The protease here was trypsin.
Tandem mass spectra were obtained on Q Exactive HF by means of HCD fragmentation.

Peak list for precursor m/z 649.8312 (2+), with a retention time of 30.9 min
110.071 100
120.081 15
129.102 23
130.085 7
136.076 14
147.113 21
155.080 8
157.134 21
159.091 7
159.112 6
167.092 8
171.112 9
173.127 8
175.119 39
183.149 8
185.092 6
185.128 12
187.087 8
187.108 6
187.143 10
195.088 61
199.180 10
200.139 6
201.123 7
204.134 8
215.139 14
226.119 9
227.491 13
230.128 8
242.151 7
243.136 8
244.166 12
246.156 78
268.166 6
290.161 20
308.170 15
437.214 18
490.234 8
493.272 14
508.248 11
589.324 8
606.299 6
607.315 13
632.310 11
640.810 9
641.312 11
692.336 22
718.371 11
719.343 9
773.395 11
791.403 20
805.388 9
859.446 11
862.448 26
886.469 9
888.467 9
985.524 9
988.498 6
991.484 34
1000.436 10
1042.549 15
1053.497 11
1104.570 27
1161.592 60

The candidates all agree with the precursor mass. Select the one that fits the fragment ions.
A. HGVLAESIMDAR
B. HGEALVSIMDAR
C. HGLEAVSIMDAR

C: HGLEAVSIMDAR.

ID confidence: 99%
Ion assignments: y1+ at 175.119, y2+ at 246.156, y6+ at 692.336, y7+ at 791.403, y8+ at 862.448, y9+ at 991.484, y10+ at 1104.570, y11+ at 1161.592, b2+ at 195.088, b3+ at 308.170, b4+ at 437.214, b5+ at 508.248, b6+ at 607.315, b10+ at 1053.497, y7-H2O+ at 773.395, b3-H2O+ at 290.161, b5-H2O+ at 490.234, a2+ at 167.092, p-NH3++ at 641.312, VS-CO internal at 159.112, GL internal at 171.112, SI-CO internal at 173.127, VS internal at 187.108, SI internal at 201.123, LE-CO internal at 215.139, LE internal at 243.136, immonium H at 110.071